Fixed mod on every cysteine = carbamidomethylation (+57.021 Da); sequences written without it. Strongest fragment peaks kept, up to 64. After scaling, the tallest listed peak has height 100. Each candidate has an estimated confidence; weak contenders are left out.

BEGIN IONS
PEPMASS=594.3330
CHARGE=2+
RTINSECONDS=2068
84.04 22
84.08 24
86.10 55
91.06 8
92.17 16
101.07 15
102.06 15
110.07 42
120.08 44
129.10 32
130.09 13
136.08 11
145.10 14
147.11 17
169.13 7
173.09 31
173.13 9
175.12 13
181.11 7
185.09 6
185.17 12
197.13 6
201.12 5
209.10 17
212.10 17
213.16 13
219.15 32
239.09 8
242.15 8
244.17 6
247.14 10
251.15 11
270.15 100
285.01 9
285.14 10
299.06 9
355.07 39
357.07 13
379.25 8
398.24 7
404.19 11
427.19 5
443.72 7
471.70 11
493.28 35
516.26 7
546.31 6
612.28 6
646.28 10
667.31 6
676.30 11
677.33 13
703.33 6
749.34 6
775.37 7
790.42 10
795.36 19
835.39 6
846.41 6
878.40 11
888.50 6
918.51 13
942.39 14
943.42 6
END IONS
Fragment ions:
| m/z | ion |
|---|---|
| 173.09 | y(2) +PG |
| 270.15 | y(3) +P |
| 398.24 | y(4) +K |
| 212.10 | b(2) +PN |
| 427.19 | b(5) +SGA |
| 677.33 | b(7) +IH |
| 790.42 | b(8) +L |
| 918.51 | b(9) +K |
| 242.15 | int. GAI |
| 379.25 | int. HLK |
| 84.08 | imm. K-NH3 |
| 86.10 | imm. L/I |
| 110.07 | imm. H |
Top candidate: PNSGAIHLKPPG - confident, 99%
Modified residues: none | Chemical formula: C53H86N16O15 | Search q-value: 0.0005 | From protein: PHD finger protein 24 (Phf24, Q80TL4) | Location: 389-400 | Organism: Mus musculus | Measured neutral mass: 1186.651 Da | Residues the ladder does not order: P1-N2, S3-A5, I6-H7, P11-G12

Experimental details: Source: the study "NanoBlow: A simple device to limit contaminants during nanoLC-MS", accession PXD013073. The sample is from Mus musculus. Sample conditions: material: brain tryptic digest; dose: 100 ng peptide injected. Proteins were subjected to digestion with trypsin. The peptide ions were fragmented by HCD; the mass spectrometer was Q Exactive.